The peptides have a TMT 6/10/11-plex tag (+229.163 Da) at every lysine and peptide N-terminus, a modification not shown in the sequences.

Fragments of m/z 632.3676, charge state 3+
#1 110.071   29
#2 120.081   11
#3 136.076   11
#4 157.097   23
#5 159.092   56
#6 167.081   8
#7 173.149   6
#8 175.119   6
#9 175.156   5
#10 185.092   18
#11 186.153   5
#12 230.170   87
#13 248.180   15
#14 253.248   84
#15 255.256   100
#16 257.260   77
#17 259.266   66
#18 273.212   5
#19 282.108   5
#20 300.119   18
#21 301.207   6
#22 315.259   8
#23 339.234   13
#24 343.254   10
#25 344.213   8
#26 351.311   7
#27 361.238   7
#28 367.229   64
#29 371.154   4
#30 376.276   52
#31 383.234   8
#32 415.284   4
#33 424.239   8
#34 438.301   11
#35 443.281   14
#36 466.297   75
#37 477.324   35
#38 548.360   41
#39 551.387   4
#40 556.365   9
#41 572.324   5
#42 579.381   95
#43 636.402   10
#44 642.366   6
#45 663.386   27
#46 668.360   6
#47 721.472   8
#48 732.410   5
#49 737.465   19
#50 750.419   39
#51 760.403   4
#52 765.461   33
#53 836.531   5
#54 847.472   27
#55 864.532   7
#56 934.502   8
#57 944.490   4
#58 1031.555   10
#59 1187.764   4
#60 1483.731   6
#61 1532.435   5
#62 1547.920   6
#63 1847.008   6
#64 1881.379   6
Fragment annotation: y1 at 376.276; y2 at 477.324; y3 at 548.360; y4 at 663.386; y5 at 750.419; y6 at 847.472; y6²⁺ at 424.239; y7 at 934.502; y8 at 1031.555; b1 at 367.229; b2 at 466.297; b3 at 579.381; b4 at 765.461; b4²⁺ at 383.234; b5 at 864.532; b12²⁺ at 760.403; y5-H2O at 732.410; a1 at 339.234; a2 at 438.301; a3 at 551.387; a4 at 737.465; a5 at 836.531; PS-CO internal at 157.097; PS-H2O internal at 167.081; PS internal at 185.092; PSD-H2O internal at 282.108; PSD internal at 300.119; PSDA internal at 371.154; immonium H at 110.071; immonium W at 159.092; cleaved tag at 230.170
Proposed sequence: HVLWVPSPSDATK (0.99)
Chemical formula: C82[13C]8H141N19[15N]2O23
Monoisotopic mass: 1894.0718 Da
Cleavages seen: 12 of 12
Measured neutral mass: 1894.081 Da

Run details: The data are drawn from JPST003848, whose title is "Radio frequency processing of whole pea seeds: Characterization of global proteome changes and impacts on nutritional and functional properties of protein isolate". Biological source: Lathyrus oleraceus subsp. oleraceus. Sample details: material: seed protein isolate. The proteins had been digested by trypsin. Mass spectrometer: Q Exactive.